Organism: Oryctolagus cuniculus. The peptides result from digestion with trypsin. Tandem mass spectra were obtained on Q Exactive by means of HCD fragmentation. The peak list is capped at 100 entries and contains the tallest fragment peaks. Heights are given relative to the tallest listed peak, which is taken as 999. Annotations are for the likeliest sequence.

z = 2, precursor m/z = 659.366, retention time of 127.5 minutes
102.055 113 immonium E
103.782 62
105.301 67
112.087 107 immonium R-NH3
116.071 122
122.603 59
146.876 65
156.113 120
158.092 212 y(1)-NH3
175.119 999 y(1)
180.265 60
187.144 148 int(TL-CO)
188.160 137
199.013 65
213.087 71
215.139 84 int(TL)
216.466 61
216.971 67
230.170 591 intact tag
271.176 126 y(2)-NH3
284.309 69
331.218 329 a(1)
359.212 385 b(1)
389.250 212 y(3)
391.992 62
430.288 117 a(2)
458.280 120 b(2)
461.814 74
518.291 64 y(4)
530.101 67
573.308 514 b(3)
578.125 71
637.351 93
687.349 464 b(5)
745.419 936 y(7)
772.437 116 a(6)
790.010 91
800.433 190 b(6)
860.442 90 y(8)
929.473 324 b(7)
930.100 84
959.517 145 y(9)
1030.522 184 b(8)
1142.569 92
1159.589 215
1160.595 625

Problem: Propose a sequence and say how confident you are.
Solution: [+229.1629]-EVDGGLETLR [99%]